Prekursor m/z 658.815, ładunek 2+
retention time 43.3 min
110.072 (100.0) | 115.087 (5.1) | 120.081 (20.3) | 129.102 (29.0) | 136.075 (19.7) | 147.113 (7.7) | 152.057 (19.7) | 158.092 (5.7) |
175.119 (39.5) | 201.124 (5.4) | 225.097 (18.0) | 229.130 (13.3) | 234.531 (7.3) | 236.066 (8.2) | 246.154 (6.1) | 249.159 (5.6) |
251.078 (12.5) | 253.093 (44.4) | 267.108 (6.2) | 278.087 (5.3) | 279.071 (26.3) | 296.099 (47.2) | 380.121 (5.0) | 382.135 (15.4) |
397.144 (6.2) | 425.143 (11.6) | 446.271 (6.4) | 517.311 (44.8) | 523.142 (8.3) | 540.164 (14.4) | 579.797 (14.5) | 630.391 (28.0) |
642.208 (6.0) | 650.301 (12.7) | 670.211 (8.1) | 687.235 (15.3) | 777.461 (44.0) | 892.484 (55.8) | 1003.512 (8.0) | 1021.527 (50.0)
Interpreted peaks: 175.119 = y1 +R | 246.154 = y2 +A | 446.271 = y4 +SL | 517.311 = y5 +A | 630.391 = y6 +L | 777.461 = y7 +F | 892.484 = y8 +D | 1021.527 = y9 +E | 579.797 = y10^2 +H | 296.099 = b2 +(carb)-DH | 425.143 = b3 +E | 540.164 = b4 +D | 687.235 = b5 +F | 158.092 = y1-17 | 229.130 = y2-17 | 1003.512 = y9-18 | 278.087 = b2-18 | 397.144 = a3 | 650.301 = parent-17^2 | 201.124 = internal SL | 267.108 = internal HE | 382.135 = internal HED | 110.072 = Imm-H | 120.081 = Imm-F
Leading candidate: (carb)-DHEDFLASLAR (99%)
Modified residues: carbamylation on the N-terminus
Formula: C56H85N17O20
Intensity explained: 71%
Taxon: Homo sapiens
Residues the ladder does not order: S8-L9

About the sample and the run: The sample was obtained from Homo sapiens. Recorded for this sample: material: lung tissue; clinical group: adjacent non-tumor lung; method: label-free LC-MS/MS, Q Exactive, basic reversed-phase fractionation; fraction: bRPLC fraction 05. Protein cleavage by trypsin. Frag. method: HCD.